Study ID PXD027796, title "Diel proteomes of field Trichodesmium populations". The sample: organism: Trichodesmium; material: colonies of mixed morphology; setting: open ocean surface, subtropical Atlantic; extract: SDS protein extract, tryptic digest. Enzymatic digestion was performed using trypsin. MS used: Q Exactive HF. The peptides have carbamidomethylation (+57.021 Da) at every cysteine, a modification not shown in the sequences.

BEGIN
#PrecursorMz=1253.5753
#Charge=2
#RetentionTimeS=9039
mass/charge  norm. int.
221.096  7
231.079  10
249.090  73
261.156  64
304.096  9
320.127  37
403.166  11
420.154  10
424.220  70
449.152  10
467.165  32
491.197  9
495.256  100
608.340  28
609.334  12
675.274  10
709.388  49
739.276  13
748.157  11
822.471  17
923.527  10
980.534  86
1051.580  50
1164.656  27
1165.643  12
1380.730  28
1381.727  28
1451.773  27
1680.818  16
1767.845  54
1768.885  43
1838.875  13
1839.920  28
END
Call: M[Oxidation]TAM[Oxidation]SNASDNASELAGTLTLAYNK (prob. 0.99)
Modified residues: oxidation on M1 and oxidation on M4
Elemental formula: C102H168N28O41S2
Explained intensity: 79%
Cleavages seen: 16 of 23
Precursor neutral mass: 2505.136 Da
Order not fixed by the main ion series: M1-T2, S5-A7, S8-N10, S12-E13, N23-K24
Marked peaks:
mz,ion
221.10,a2
231.08,b2-H2O
249.09,b2
261.16,y2
320.13,b3
403.17,b4-CH4SO
420.15,internal AM[Oxidation]SN
424.22,y3
449.15,b4-H2O
467.17,b4
495.26,y4
608.34,y5
675.27,b7-CH4SO
709.39,y6
739.28,b7
822.47,y7
923.53,y8
980.53,y9
1051.58,y10
1164.66,y11
1380.73,y13
1381.73,y13 iso1
1451.77,y14